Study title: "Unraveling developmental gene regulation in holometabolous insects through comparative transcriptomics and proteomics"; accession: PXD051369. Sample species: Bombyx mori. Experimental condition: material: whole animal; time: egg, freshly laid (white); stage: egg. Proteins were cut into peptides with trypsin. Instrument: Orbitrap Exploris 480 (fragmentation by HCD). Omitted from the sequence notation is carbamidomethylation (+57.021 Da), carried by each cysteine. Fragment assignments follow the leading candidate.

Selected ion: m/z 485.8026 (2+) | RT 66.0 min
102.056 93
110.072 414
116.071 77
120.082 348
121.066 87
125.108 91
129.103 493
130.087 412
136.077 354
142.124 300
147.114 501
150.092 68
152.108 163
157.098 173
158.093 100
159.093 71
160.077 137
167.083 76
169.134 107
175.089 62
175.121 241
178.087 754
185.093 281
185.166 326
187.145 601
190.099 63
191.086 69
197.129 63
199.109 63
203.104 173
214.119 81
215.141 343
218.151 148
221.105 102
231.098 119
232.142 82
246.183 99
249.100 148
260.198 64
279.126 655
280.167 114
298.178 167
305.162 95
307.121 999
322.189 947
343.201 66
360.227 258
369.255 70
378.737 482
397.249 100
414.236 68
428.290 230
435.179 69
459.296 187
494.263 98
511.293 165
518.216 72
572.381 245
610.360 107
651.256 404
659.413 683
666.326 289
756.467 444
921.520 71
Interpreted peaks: 129.103 (y1-H2O) | 130.087 (y1-NH3) | 147.114 (y1) | 187.145 (a2) | 197.129 (b2-H2O) | 215.141 (b2) | 246.183 (y2) | 280.167 (int. PSL-H2O) | 298.178 (int. PSL) | 343.201 (y3-NH3) | 360.227 (y3) | 378.737 (y7²⁺) | 397.249 (int. PSLV) | 414.236 (int. SLVN) | 459.296 (y4) | 511.293 (int. PSLVN) | 572.381 (y5) | 610.360 (int. PSLVNV) | 659.413 (y6) | 756.467 (y7)
Hits:
  LTPSLVNVK	near certain, 99%
Mods: none
Calculated mass: 969.5859 Da
Share of listed intensity explained: 37%
Neutral mass: 969.591 Da
Order not fixed by the main ion series: L1-T2